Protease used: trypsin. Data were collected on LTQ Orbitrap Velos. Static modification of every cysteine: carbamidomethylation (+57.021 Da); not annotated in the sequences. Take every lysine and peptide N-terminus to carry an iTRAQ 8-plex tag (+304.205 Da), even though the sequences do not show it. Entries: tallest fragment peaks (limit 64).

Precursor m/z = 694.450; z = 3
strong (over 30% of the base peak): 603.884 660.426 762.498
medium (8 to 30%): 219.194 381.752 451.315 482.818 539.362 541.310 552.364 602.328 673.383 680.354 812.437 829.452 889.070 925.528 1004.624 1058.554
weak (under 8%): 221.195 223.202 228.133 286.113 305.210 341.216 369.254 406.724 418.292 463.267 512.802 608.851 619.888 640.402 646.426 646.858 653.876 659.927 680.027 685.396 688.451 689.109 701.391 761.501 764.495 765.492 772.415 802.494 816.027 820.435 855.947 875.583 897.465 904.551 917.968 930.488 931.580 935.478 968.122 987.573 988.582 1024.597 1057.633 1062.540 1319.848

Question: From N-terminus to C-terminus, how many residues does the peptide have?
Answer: A total of 10 residues.

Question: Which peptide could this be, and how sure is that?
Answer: {"KNLIELPITK": "99%"}

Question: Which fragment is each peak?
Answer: y1 +K at 451.315; y2 +T at 552.364; y4 +PI at 762.498; y4²⁺ at 381.752; y5 +L at 875.583; y6 +E at 1004.624; b1²⁺ +K at 369.254; b3²⁺ +NL at 482.818; b4²⁺ +I at 539.362; b5²⁺ +E at 603.884; b6 +L at 1319.848; b6²⁺ at 660.426; b8²⁺ +PI at 765.492; precursor-H2O³⁺ at 688.451; int. NL at 228.133; int. NLI at 341.216; whole tag at 305.210